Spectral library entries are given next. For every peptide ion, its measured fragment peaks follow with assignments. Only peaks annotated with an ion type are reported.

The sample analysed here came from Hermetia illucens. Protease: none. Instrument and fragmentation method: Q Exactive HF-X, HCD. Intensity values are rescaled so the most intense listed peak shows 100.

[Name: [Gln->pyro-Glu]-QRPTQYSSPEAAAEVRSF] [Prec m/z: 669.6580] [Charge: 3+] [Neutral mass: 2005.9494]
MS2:
	708.368 <100> [y6]
	779.404 <90> [y7]
	850.443 <89> [y8]
	931.427 <70> [b8]
	508.289 <64> [y4]
	227.103 <58> [internal PE]
	637.330 <56> [y5]
	913.417 <52> [b8-H2O]
	298.140 <41> [internal PEA]
	594.299 <34> [b5]
	199.108 <31> [internal PT]
	979.487 <30> [y9]
	1076.536 <29> [y10]
	903.432 <22> [a8]
	570.259 <21> [b10-H2O++]
	268.140 <20> [b2]
	457.212 <18> [b8-H2O++]
	1157.522 <17> [b10]
	538.776 <15> [y10++]
	409.219 <14> [y3]
	514.746 <13> [b9++]
	505.736 <12> [b9-H2O++]
	757.362 <12> [b6]
	171.113 <11> [internal PT-CO]
	1139.518 <10> [b10-H2O]
	466.241 <10> [b4]
	961.475 <10> [y9-H2O]
	143.081 <8> [internal AA]
	251.103 <7> [internal YS]
	605.779 <7> [b11-H2O++]
	201.087 <7> [internal EA]
	369.177 <7> [internal PEAA]
	529.766 <6> [y10-H2O++]
$$$$
Confidence: 99%

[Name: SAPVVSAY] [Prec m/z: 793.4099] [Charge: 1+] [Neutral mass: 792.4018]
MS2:
	296.197 <100> [internal PVV]
	355.197 <72> [b4]
	256.129 <64> [b3]
	337.187 <56> [b4-H2O]
	70.066 <52> [Imm-P]
	436.256 <38> [b5-H2O]
	327.203 <36> [a4]
	383.229 <33> [internal PVVS]
	454.267 <26> [b5]
	253.118 <23> [y2]
	240.134 <19> [internal VSA-H2O]
	426.272 <18> [a5]
	635.344 <13> [y6]
	182.081 <12> [y1]
	159.077 <11> [b2]
	258.146 <11> [internal VSA]
	72.082 <10> [Imm-V]
	439.218 <9> [y4]
	523.284 <9> [b6-H2O]
	268.166 <8> [internal APV]
	340.149 <7> [y3]
	421.208 <6> [y4-H2O]
	367.234 <5> [internal APVV]
	541.297 <4> [b6]
	594.323 <4> [b7-H2O]
	286.177 <3> [internal VVS]
	131.082 <3> [a2]
	617.333 <2> [y6-H2O]
$$$$
Confidence: 99%